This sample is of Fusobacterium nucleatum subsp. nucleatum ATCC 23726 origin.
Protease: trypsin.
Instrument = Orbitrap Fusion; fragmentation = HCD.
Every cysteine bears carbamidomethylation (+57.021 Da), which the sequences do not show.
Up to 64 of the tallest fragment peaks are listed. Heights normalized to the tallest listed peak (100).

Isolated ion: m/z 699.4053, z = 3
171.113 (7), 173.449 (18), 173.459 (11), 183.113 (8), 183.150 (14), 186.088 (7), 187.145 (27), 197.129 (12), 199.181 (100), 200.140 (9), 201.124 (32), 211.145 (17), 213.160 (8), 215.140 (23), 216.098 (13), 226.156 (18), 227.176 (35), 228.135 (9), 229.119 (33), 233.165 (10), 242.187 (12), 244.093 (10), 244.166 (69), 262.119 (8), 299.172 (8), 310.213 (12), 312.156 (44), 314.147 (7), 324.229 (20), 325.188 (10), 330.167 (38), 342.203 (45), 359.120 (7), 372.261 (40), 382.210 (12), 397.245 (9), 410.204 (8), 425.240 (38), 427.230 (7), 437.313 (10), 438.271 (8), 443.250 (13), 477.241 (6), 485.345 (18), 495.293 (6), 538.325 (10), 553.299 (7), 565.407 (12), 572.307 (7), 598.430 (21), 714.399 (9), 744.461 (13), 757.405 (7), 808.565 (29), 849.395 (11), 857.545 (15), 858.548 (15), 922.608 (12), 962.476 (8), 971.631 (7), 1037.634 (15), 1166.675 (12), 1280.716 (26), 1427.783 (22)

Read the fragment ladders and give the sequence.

The neutral mass is 2095.194 Da for the 3+ precursor at m/z 699.4053.

In the y series, reading runs from the C-terminus and begins at water plus a proton (19.018):
y2 244.166: +225.148 = a gap that may be K + P (this step gives no order)
y3 372.261: +128.095 = K
y4 485.345: +113.084 = L/I
y5 598.430: +113.085 = L/I
y7 808.565: +210.135 = a gap that may be L/I + P (this step gives no order)
y8 922.608: +114.043 = N
y9 1037.634: +115.026 = D
y10 1166.675: +129.041 = E
y11 1280.716: +114.041 = N
y12 1427.783: +147.067 = F
MH+ - last y ion: 668.42 = an unread stretch

Series: b; read from: N-terminus; start: a proton (1.007):
b2 227.176: +226.169 = perhaps L/I + L/I
b3 342.203: +115.027 = D

Given the precursor mass, the b ion at 342.203 and the y ion at 1427.783 break bonds that are 327.22 apart: an unread stretch

Sequence with mass gaps: [226.169]D[327.22]FNEDN[210.135]LLK[225.148]. L is written for L/I.

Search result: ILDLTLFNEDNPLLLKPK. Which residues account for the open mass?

IL weighs 226.168, for the gap of 226.169.
LTL weighs 327.216, for the gap of 327.22.
PL weighs 210.137, for the gap of 210.135.
PK weighs 225.148, for the gap of 225.148.
Whole peptide: calculated 2095.193 Da, measured 2095.194.

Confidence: 0.98
Annotated peaks:
244.166: y2+
372.261: y3+
485.345: y4+
598.430: y5+
808.565: y7+
922.608: y8+
1037.634: y9+
1166.675: y10+
1280.716: y11+
1427.783: y12+
714.399: y12++
227.176: b2+
342.203: b3+
226.156: y2-H2O+
538.325: b5-H2O+
199.181: a2+
183.150: internal-PL-CO
187.145: internal-LT-CO
197.129: internal-LT-H2O
201.124: internal-LD-CO
211.145: internal-PL
215.140: internal-LT
216.098: internal-NE-CO
229.119: internal-LD
242.187: internal-LK
244.093: internal-NE
262.119: internal-FN
312.156: internal-DLT-H2O
324.229: internal-PLL
325.188: internal-NPL
330.167: internal-DLT
359.120: internal-NED
437.313: internal-PLLL
438.271: internal-NPLL
443.250: internal-LDLT
565.407: internal-PLLLK